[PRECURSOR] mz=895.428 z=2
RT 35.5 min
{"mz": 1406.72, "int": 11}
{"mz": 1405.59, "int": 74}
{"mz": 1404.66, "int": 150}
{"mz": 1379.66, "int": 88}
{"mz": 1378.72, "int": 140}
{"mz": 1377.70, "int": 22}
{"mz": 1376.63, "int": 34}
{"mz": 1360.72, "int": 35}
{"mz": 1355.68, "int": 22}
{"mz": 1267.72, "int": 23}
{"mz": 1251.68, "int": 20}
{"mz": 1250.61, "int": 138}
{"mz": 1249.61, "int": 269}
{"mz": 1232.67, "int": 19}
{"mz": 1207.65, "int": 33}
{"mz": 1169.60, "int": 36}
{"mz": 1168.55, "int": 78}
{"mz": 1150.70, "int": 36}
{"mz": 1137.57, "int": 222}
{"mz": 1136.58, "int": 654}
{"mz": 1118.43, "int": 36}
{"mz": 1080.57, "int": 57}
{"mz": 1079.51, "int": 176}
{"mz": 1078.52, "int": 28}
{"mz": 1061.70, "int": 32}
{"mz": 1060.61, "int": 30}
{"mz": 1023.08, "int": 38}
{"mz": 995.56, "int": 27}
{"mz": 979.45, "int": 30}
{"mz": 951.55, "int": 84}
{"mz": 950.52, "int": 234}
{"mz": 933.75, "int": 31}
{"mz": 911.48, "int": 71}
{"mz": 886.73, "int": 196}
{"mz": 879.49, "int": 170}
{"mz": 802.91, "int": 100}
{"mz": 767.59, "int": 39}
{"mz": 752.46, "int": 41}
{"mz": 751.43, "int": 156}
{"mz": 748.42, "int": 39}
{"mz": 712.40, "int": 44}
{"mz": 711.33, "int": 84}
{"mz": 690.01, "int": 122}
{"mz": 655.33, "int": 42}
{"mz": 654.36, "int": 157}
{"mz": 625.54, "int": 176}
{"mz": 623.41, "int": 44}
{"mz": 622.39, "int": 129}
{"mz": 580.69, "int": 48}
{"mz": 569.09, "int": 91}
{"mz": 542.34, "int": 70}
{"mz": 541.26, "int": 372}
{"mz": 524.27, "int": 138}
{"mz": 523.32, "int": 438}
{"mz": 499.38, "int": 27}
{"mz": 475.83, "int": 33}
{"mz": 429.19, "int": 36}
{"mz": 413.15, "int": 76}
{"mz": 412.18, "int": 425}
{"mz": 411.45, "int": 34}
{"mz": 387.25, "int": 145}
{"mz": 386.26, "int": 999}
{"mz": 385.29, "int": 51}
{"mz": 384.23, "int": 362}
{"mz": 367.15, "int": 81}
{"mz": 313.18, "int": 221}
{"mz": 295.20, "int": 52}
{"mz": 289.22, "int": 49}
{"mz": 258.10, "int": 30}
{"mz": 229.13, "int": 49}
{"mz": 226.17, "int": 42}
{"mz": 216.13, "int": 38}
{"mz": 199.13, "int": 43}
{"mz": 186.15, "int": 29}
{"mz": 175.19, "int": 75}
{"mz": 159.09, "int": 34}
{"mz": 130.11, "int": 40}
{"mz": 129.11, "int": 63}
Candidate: [Gln->pyro-Glu]-QSNVELGEAQEVHPGGR
Reliability: 99%
Calculated mass: 1788.8391 Da
Backbone bonds with an ion: 14 of 16
Neutral mass: 1788.841 Da
Order not shown by the fragments: Q1-S2
Fragment assignments:
y4: 386.26
y11: 1136.58
y5: 523.32
b4: 412.18
b5: 541.26
a4: 384.23
y12 or b12-H2O: 1249.61
y9: 950.52
y11 isotope: 1137.57
b3: 313.18
precursor-H2O++: 886.73
y12++: 625.54
y10: 1079.51
y8: 879.49
b6: 654.36
y7: 751.43
b13: 1404.66
y4 isotope: 387.25
y13: 1378.72
y6: 622.39
y13++: 690.01
y11++: 569.09
y13 isotope: 1379.66
b7: 711.33
y9 isotope: 951.55
b11: 1168.55
b4 isotope: 413.15
y1: 175.19
b13 isotope: 1405.59
b9: 911.48
b5 isotope: 542.34
y10 isotope: 1080.57
b3-H2O: 295.20
y3: 289.22
b7 isotope: 712.40
y6 isotope: 623.41
b2: 199.13
b6 isotope: 655.33
y7 isotope: 752.46
b11 isotope: 1169.60
y13-H2O: 1360.72
y9++: 475.83
y10-H2O: 1061.70
b12: 1267.72
y12-NH3: 1232.67

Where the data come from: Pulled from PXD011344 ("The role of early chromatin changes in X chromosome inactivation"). Source organism: Mus musculus. Conditions of this sample: strain: TX1072 female embryonic stem cell line or derived clone; material: embryonic stem cell nuclear extract; extract: anti-FLAG immunoprecipitation, on-bead digest. Proteins were digested with trypsin. For these measurements the instrument was Orbitrap Fusion and fragmentation was done by HCD. Fragments were measured at unit resolution, so match them within 0.5 m/z.